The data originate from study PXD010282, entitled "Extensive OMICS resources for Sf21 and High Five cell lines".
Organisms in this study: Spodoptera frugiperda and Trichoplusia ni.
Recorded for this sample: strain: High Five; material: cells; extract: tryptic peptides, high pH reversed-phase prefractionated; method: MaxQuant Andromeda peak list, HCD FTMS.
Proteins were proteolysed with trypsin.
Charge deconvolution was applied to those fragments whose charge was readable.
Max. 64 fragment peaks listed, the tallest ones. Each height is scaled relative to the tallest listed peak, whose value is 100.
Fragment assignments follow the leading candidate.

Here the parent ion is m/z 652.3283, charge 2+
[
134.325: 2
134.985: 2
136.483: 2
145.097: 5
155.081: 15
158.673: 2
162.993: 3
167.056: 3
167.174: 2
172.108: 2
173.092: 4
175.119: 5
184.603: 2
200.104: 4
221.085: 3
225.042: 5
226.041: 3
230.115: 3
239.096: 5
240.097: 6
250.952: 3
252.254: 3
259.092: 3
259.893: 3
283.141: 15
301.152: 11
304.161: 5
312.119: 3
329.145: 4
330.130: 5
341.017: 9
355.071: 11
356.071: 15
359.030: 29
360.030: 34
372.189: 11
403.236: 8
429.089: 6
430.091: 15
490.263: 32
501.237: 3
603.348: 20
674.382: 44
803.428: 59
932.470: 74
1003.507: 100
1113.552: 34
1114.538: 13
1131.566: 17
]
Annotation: y1 175.119, y2 304.161, y4 490.263, y5 603.348, y6 674.382, y7 803.428, y8 932.470, y9 1003.507, y10 1131.566, b2 173.092, b3 301.152, b4 372.189, y10-H2O 1113.552, y10-NH3 1114.538, b2-H2O 155.081, b3-H2O 283.141, a2 145.097, internal QA-CO 172.108, internal QA 200.104, internal TQ 230.115, internal EE 259.092, internal AEE-H2O 312.119, internal QAE 329.145, internal AEE 330.130
Leading candidate: ATQAEEALSVER (confidence 0.99)
Mods: none | Calculated monoisotopic mass: 1302.6416 Da | Precursor error: +0.4 ppm | Bond coverage: 9 of 11 | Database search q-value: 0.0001 | Protein's organism: Trichoplusia ni | Neutral mass: 1302.642 Da | Order not shown by the fragments: A1-T2, S9-V10